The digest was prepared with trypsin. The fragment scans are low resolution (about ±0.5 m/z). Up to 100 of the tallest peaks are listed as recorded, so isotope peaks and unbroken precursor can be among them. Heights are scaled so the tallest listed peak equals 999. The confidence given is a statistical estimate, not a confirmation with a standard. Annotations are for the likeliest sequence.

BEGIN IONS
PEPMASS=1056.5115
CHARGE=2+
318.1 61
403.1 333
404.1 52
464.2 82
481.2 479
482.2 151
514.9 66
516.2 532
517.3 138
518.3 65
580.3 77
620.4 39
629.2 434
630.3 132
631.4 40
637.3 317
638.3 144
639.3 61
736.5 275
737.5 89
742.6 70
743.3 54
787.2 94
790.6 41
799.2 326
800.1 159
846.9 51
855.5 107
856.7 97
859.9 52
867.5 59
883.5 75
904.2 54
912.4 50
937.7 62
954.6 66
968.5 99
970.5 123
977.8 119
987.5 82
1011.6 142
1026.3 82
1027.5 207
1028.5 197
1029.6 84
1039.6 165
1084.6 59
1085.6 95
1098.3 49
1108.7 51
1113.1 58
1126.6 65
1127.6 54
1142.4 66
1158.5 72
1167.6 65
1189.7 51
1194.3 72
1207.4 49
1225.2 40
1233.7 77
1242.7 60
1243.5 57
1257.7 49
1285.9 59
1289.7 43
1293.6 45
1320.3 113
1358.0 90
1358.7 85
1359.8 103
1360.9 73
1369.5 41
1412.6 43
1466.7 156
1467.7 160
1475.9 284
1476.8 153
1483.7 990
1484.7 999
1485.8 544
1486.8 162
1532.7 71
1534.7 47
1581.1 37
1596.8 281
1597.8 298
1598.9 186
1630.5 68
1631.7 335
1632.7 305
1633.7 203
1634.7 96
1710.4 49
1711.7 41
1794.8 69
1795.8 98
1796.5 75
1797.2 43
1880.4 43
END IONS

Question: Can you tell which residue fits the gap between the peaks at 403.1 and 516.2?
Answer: The gap equals 113.1 and corresponds to leucine or isoleucine (L/I), which has a residue mass of 113.1.

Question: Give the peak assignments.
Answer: 318.1 -> y3 +NGK | 481.2 -> y4 +Y | 580.3 -> y5 +V | 637.3 -> y6 +G | 736.5 -> y7 +V | 883.5 -> y8 +M(ox) | 970.5 -> y9 +S | 1027.5 -> y10 +G | 1126.6 -> y11 +V | 1257.7 -> y12 +M | 1483.7 -> y14 +PE | 742.6 -> y14²⁺ | 1596.8 -> y15 +L | 799.2 -> y15²⁺ | 977.8 -> y18²⁺ +MII | 403.1 -> b3 +(carb)-DMI | 516.2 -> b4 +I | 629.2 -> b5 +L | 1085.6 -> b9 | 1142.4 -> b10 +G | 1532.7 -> b14 | 1631.7 -> b15 +V | 1794.8 -> b16 +Y | 464.2 -> y4-NH3 | 1369.5 -> y13-NH3 | 1466.7 -> y14-NH3 | 968.5 -> b8-H2O | 855.5 -> b7 or y16²⁺ | 404.1 -> b3 13C | 482.2 -> y4 13C | 517.3 -> b4 13C | 630.3 -> b5 13C | 638.3 -> y6 13C | 737.5 -> y7 13C | 1127.6 -> y11 13C | 1467.7 -> y14-NH3 13C | 1484.7 -> y14 13C | 1597.8 -> y15 13C | 1632.7 -> b15 13C

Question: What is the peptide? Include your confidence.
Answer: (carb)-DMIILPEMVGSM(ox)VGVYNGK (prob. 90%)

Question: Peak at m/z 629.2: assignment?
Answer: It is b5 at m/z 629.2: the first 5 residues (DMIIL), charge 1+.

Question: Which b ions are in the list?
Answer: b3, b4, b5, b9, b10, b14, b15 and b16.

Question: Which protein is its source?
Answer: Small ribosomal subunit protein uS19 (RPS15, P62841, Homo sapiens), residues 82 to 100 (shared; other genes: 1).